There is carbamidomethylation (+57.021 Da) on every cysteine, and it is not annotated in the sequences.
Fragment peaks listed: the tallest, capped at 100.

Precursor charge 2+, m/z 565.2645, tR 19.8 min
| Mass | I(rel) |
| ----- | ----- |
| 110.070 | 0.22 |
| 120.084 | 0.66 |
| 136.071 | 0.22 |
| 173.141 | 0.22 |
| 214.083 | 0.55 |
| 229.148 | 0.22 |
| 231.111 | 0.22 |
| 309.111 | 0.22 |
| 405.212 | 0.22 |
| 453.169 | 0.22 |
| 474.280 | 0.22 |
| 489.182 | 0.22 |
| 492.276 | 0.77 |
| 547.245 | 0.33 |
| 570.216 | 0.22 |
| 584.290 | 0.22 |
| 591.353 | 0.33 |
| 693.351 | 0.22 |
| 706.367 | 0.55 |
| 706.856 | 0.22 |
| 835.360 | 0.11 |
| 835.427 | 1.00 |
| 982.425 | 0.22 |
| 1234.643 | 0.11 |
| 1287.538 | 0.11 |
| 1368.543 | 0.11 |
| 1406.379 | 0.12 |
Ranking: {"FM[+15.9949]EDVPTFK": 0.99}
Modified residues: oxidation on M2 | Molecular formula: C52H76N10O16S | Precursor mass error: -1.5 ppm | Matched intensity: 47% | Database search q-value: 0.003 | Measured neutral mass: 1128.514 Da | Specificity: one end was not made by the enzyme
Peaks accounted for:
F immonium: 120.084
b2-CH4SO+: 231.111
y4-H2O+: 474.280
y4+: 492.276
y5+: 591.353
y6+: 706.367
y7+: 835.427

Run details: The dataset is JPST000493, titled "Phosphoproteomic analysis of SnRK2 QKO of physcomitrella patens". The sample: organism: Physcomitrella patens. Proteolytic enzyme: trypsin. What were the spectra measured on? TripleTOF 5600.